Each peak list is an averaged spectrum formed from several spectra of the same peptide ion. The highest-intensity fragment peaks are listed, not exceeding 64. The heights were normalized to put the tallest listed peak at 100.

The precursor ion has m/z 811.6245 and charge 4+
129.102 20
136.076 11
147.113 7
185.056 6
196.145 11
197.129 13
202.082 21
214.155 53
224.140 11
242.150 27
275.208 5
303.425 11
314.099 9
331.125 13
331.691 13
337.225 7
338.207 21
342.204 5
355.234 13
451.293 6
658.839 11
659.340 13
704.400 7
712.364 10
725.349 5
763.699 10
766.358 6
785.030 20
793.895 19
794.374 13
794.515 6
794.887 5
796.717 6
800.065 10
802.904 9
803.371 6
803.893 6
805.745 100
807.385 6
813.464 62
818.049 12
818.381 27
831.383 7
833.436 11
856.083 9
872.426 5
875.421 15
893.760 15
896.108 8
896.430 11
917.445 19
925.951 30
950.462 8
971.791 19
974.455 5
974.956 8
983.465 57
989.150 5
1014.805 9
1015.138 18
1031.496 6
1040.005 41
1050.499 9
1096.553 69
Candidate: SNEYANLVGGERYEPDEENPM(ox)LGFRGAGR (confidence 0.90)
Modified residues: oxidation on M21
Theoretical neutral mass: 3242.4687 Da
Bonds covered: 8 of 28
Protein match: Phosphoenolpyruvate synthase (ppsA, P23538)
Position in protein: 584-612
Taxon: Escherichia coli
Stretches of unproven order: S1-N2, N6-L7, G9-E14, P15-D16, E17-R29
Interpreted peaks: 136.076 [imm(Y)] | 185.056 [b2-NH3] | 202.082 [b2] | 314.099 [b3-NH3] | 331.125 [b3] | 725.349 [y13^2+] | 785.030 [y21^3+] | 818.049 [y22^3+] | 818.381 [y22^3+ isotope] | 831.383 [y15^2+] | 893.760 [y24^3+] | 917.445 [y25^3+] | 971.791 [y26^3+] | 1014.805 [y27^3+] | 1015.138 [y27^3+ isotope]

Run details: Sample source (organism): Escherichia coli. Fragmentation | HCD.